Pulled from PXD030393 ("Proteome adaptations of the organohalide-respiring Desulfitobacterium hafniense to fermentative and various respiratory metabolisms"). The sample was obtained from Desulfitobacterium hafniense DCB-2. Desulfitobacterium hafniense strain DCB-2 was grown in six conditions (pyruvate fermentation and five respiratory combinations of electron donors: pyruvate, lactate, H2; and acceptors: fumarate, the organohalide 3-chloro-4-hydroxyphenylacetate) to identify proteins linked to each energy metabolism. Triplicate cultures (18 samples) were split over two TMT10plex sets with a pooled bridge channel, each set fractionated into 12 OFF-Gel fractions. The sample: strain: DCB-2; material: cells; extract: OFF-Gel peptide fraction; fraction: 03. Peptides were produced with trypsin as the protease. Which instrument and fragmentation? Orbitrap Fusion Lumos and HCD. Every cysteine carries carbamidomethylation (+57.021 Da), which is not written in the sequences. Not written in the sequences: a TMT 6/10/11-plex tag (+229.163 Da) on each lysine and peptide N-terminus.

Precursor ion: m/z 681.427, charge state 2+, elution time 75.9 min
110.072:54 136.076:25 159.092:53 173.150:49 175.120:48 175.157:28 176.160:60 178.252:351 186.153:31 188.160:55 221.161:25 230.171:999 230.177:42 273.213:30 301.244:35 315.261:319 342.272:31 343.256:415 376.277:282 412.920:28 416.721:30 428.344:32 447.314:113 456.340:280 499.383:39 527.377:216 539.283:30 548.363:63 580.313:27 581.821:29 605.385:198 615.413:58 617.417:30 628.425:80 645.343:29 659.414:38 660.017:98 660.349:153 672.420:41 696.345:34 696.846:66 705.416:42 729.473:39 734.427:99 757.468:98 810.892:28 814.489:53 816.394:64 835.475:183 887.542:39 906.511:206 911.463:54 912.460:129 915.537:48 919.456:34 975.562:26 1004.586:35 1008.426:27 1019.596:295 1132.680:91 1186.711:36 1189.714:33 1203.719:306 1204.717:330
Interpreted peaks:
376.28	y1
447.31	y2
548.36	y3
605.39	y4
734.43	y5
835.48	y6
906.51	y7
1019.60	y8
343.26	b1
456.34	b2
527.38	b3
628.43	b4
757.47	b5
814.49	b6
915.54	b7
315.26	a1
428.34	a2
499.38	a3
729.47	a5
887.54	a7
672.42	p-H2O++
230.17	tag ion
Sequence: ILATEGTAK (99%)
Bond coverage: 8 of 8
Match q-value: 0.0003
Protein match: Carbamoyl phosphate synthase large chain (carB, B8FT10)
Taxon: Desulfitobacterium hafniense
Measured neutral mass: 1360.839 Da
Order taken from the database: none